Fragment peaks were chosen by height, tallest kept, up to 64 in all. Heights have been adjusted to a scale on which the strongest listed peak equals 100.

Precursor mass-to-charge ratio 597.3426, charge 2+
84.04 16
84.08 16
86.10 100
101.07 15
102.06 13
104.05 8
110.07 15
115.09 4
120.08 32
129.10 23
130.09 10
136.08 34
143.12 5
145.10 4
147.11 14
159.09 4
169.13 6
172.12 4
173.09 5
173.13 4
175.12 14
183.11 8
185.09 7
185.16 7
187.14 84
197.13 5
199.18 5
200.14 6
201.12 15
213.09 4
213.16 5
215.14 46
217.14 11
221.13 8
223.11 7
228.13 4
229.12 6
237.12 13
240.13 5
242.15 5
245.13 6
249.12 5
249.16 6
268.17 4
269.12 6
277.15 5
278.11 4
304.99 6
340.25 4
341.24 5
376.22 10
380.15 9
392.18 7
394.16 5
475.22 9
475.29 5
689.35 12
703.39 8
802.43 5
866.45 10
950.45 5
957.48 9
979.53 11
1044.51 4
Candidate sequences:
- TLLYDIVTQK	99%
PTMs: none
Elemental formula: C55H92N12O17
Matched intensity: 62%
Neutral mass: 1192.671 Da
Order not fixed by the main ion series: T1-L2, D5-I6, T8-Q9
Peaks accounted for: 84.04: Q-NH3 immonium; 84.08: K-NH3 immonium; 86.10: L/I immonium; 101.07: Q immonium; 129.10: y_1-H2O; 130.09: y_1-NH3; 136.08: Y immonium; 147.11: y_1; 173.13: int(VT-CO); 183.11: int(VT-H2O); 185.16: int(IV-CO); 187.14: a_2; 197.13: b_2-H2O; 201.12: int(VT); 213.16: int(IV); 215.14: b_2; 229.12: int(DI); 249.16: int(LY-CO); 277.15: int(LY); 376.22: y_3; 392.18: int(LYD); 475.29: y_4; 703.39: y_6; 866.45: y_7; 979.53: y_8

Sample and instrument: Digestion enzyme: trypsin. MS/MS on Q Exactive HF-X, fragmentation by HCD.